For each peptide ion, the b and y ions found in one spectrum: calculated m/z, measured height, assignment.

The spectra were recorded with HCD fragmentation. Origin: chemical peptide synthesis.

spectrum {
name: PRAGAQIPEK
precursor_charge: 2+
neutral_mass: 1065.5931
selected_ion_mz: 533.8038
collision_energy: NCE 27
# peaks
(147.113; 170) "y1+"
(254.161; 50) "b2+"
(276.155; 30) "y2+"
(291.161; 50) "b6++"
(347.703; 60) "b7++"
(373.208; 1000) "y3+"
(396.230; 50) "b8++"
(453.257; 20) "b5+"
(460.751; 40) "b9++"
(485.277; 20) "y9++"
(486.292; 50) "y4+"
(581.315; 170) "b6+"
(694.399; 1000) "b7+"
(813.446; 50) "y8+"
(920.495; 200) "b9+"
}

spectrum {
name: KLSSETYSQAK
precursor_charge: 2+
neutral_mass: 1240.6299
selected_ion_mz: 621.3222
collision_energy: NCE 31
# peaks
(147.113; 120) "y1+"
(218.150; 140) "y2+"
(242.186; 140) "b2+"
(329.218; 40) "b3+"
(346.208; 50) "y3+"
(433.241; 140) "y4+"
(545.293; 30) "b5+"
(596.304; 90) "y5+"
(646.341; 40) "b6+"
(697.352; 140) "y6+"
(809.404; 80) "b7+"
(826.394; 80) "y7+"
(896.436; 50) "b8+"
(913.426; 170) "y8+"
(1000.458; 1000) "y9+"
(1024.495; 60) "b9+"
(1095.532; 100) "b10+"
(1113.542; 420) "y10+"
}

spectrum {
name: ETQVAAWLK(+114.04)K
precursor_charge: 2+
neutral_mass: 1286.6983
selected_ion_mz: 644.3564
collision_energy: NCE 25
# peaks
(147.113; 120) "y1+"
(231.098; 40) "b2+"
(359.156; 240) "b3+"
(389.251; 170) "y2+"
(458.225; 160) "b4+"
(465.282; 10) "y7++"
(502.335; 210) "y3+"
(529.311; 100) "y8++"
(579.835; 70) "y9++"
(600.299; 80) "b6+"
(688.414; 440) "y4+"
(759.451; 600) "y5+"
(786.378; 40) "b7+"
(830.488; 1000) "y6+"
(899.462; 30) "b8+"
(929.557; 380) "y7+"
(1057.615; 100) "y8+"
(1141.600; 40) "b9+"
}

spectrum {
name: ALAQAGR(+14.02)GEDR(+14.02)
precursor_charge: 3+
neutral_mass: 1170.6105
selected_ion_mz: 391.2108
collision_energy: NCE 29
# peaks
(185.128; 130) "b2+"
(189.135; 140) "y1+"
(256.166; 10) "b3+"
(304.162; 30) "y2+"
(359.186; 50) "y6++"
(394.704; 160) "y7++"
(458.733; 200) "y8++"
(490.226; 30) "y4+"
(494.252; 1000) "y9++"
(550.794; 70) "y10++"
}